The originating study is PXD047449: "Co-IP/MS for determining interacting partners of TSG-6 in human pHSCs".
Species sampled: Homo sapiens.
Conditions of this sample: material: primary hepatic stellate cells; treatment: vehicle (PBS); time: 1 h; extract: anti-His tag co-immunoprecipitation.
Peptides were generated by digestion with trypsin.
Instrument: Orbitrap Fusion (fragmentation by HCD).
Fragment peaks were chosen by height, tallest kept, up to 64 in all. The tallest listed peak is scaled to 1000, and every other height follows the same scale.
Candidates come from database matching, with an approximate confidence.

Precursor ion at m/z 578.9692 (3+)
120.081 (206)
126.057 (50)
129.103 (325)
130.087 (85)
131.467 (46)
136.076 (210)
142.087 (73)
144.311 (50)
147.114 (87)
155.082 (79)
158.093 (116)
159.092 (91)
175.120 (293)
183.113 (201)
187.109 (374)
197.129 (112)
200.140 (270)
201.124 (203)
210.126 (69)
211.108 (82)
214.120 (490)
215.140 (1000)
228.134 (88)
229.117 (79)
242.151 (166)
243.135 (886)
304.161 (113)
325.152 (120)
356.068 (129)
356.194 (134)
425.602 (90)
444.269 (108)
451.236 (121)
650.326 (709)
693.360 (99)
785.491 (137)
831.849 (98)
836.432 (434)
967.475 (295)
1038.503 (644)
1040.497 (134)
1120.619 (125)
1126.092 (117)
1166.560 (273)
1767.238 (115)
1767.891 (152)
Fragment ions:
215.140  a(2)
243.135  b(2)
650.326  y(5)
1038.503  y(8)
214.120  VN internal
836.432  y(6)
967.475  y(7)
175.120  y(1)
1166.560  y(9)
200.140  NL-CO internal
120.081  Imm-F
201.124  EV-CO internal
242.151  LQ internal
356.194  NLQ internal
451.236  y(3)
158.093  y(1)-NH3
304.161  y(2)
228.134  NL internal
211.108  EV-H2O internal
229.117  EV internal
Likeliest peptide: LEVNLQAMK[Carboxymethyl]AQFER (prob. 0.75); else another sequence or form (prob. 0.25)
Neutral mass: 1733.886 Da